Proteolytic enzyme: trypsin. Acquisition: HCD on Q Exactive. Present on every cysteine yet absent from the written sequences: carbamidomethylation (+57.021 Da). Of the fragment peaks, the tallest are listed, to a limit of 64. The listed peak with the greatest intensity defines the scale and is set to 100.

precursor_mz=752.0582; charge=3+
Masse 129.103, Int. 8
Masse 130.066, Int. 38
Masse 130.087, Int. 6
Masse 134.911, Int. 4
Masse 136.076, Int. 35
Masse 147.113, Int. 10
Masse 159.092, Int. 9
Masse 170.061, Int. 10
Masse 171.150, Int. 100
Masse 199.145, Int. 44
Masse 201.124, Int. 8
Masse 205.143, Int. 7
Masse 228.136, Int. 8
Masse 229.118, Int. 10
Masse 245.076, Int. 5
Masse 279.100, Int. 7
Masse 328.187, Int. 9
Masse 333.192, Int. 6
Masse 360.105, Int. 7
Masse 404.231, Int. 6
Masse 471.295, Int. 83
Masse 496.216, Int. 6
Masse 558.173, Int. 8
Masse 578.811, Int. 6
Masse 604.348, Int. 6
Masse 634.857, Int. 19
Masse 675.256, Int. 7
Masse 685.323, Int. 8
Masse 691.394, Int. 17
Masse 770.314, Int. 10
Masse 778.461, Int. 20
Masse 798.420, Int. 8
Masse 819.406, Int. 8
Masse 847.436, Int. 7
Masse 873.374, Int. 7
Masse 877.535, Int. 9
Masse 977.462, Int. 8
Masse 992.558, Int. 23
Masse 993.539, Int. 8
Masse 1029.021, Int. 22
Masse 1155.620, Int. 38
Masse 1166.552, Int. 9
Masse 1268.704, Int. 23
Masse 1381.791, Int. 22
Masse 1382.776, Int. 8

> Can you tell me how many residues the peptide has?
Its length is 21 residues.

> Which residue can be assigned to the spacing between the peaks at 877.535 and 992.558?
gap=115.023; residue=aspartate (D); residue mass=115.027

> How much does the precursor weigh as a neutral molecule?
From (m/z − 1.00728) × 3 we get 2253.153 Da.

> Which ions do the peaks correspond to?
y1 147.113; y5 471.295; y8 778.461; y9 877.535; y10 992.558; y11 1155.620; y12 1268.704; y12 2+ 634.857; y13 1381.791; y13 2+ 691.394; b2 199.145; b3 328.187; y1-H2O 129.103; y1-NH3 130.087; a2 171.150; internal VE-CO 201.124; internal GAV 228.136; internal VE 229.118; internal DE 245.076; internal YD 279.100; internal DED 360.105; Y immonium 136.076

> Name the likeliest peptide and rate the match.
1. VVESDEDVLLYDVGHIPGAVK, probability 0.99

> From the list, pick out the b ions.
b2 and b3.

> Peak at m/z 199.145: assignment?
At m/z 199.145: b2, corresponding to the first 2 residues (VV), charge 1+.